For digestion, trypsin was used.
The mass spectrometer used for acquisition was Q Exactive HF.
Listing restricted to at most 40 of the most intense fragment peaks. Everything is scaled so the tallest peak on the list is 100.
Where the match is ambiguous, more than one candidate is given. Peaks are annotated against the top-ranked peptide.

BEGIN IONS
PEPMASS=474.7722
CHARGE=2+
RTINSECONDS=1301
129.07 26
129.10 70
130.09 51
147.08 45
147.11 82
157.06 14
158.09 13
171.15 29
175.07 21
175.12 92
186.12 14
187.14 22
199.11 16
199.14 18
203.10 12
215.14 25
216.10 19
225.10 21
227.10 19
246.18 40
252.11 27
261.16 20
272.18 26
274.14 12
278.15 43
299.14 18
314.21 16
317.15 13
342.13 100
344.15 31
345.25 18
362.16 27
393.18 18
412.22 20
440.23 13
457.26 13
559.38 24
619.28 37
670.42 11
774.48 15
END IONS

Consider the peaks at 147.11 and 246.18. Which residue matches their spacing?
The observed gap, 99.07, agrees with the residue mass of valine (V), 99.07.

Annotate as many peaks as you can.
mz,ion
147.11,y1 +K
246.18,y2 +V
345.25,y3 +V
559.38,y5 +TL
774.48,y7 +SQ
175.07,b2 +SS
129.10,y1-H2O
130.09,y1-NH3
670.42,y6-NH3
157.06,b2-H2O
147.08,a2
299.14,SQT-H2O internal
314.21,TLV internal
317.15,SQT internal

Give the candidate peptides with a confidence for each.
SSSQTLVVK
Assignment confidence: confident
Not ruled out: none close

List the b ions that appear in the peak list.
b2.

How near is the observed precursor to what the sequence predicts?
Taking 474.7717 as the calculated m/z, the error equals +1.1 ppm.

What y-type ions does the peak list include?
y1, y2, y3, y5 and y7.

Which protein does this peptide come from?
Glutamate 5-kinase (proB, B4EUV0, Proteus mirabilis), residues 2 to 10.